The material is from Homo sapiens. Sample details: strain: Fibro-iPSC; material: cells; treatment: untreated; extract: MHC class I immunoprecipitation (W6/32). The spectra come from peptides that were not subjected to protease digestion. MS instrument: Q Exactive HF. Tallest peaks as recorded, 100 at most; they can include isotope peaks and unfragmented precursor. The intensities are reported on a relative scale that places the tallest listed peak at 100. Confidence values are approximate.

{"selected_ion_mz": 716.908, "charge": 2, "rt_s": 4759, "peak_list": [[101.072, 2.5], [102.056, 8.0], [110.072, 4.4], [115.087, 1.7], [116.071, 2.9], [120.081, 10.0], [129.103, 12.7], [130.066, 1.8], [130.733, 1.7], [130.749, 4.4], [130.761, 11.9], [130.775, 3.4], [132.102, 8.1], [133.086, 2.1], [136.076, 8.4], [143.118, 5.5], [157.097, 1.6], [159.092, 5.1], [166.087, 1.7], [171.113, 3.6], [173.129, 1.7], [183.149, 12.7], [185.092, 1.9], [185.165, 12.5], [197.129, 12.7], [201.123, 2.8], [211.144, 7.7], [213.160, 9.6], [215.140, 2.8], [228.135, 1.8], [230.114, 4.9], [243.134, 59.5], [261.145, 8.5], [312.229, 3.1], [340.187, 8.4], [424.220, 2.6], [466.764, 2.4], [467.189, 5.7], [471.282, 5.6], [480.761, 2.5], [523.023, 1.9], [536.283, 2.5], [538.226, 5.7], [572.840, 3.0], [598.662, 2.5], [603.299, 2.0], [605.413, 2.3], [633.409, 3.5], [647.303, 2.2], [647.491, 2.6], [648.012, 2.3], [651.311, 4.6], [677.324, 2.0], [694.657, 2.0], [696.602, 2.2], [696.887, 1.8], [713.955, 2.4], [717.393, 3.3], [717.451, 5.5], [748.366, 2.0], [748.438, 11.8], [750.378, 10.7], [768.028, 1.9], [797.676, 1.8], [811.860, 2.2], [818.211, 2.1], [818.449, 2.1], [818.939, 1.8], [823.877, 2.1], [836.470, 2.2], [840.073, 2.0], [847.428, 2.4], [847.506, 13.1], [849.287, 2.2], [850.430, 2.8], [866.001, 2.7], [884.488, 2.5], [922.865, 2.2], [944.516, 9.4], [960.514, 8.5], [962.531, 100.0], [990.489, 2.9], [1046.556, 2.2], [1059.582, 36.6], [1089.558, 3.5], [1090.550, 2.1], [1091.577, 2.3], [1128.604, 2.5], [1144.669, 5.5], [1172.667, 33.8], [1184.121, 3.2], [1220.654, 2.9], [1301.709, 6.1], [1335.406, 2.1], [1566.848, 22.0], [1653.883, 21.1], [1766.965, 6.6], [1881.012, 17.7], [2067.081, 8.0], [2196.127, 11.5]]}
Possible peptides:
- LVVIAHDVDPIEL | 99%
PTMs: none
Monoisotopic mass: 1431.7973 Da
Matched intensity: 54%
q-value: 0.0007
Protein: Large ribosomal subunit protein eL8 (RPL7A, P62424)
Residues: 154-166
Taxon: Homo sapiens
Measured neutral mass: 1431.801 Da
Marked peaks:
imm. E	102.056
imm. H	110.072
y1	132.102
int. PI-28	183.149
a2	185.165
int. PI	211.144
b2	213.160
y2-18	243.134
y2	261.145
b3	312.229
int. PIE	340.187
int. HDVD	467.189
y4	471.282
a6	605.413
b6	633.409
b7	748.438
b8	847.506
b9-18	944.516
b9	962.531
y9-18	990.489
b10	1059.582
a11	1144.669
b11	1172.667
y11	1220.654
b12	1301.709